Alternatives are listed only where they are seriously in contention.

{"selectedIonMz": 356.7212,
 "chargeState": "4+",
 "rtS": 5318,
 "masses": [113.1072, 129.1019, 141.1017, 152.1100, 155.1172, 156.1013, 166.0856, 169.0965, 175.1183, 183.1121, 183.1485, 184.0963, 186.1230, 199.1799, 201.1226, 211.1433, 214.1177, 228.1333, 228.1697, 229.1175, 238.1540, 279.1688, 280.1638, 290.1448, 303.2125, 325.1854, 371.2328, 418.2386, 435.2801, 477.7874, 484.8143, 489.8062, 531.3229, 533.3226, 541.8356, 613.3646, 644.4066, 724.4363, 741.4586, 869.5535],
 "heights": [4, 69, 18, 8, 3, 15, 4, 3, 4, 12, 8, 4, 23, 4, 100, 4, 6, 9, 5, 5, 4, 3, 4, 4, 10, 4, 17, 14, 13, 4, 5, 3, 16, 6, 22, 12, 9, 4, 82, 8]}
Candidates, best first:
1. DIINVKPLIDRK - 99%
PTMs: none
Molecular formula: C64H114N18O18
Monoisotopic mass: 1422.8558 Da
Mass error: -0.1 ppm
Cleavages seen: 9 of 11
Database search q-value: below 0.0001
Residues the ladder does not order: D1-I2, R11-K12
Peaks accounted for: 129.1019 is y1-18, 152.1100 is y2^2+, 183.1485 is int. PL-28, 186.1230 is int. NV-28, 201.1226 is a2, 211.1433 is int. PL, 214.1177 is int. NV, 228.1333 is int. IN, 228.1697 is int. VK, 229.1175 is b2, 303.2125 is y2, 371.2328 is y6^2+, 418.2386 is y3, 435.2801 is y7^2+, 484.8143 is y8^2+, 531.3229 is y4, 533.3226 is y9-17^2+, 541.8356 is y9^2+, 644.4066 is y5, 724.4363 is y6-17, 741.4586 is y6, 869.5535 is y7

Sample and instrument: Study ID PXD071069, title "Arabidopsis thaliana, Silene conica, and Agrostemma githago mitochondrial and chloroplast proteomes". The study asks how loss of mitochondrial tRNA and ribosomal protein genes has reshaped the mitochondrial translation machinery, by comparing proteomes of purified mitochondria, purified chloroplasts and total leaf tissue across flowering plants with different mitochondrial gene content. Two biological replicates were taken per species and sample type. This subset holds the Arabidopsis thaliana purified chloroplast replicates. The sample: organism: Arabidopsis thaliana; strain: Col-0; material: purified chloroplasts from rosette leaves; time: about 9 weeks after sowing; medium: potting mix, short day (10 h light); extract: PreOmics iST lysis, S-trap tryptic digest. The proteins were cleaved with trypsin. Which instrument and fragmentation? Q Exactive HF and HCD.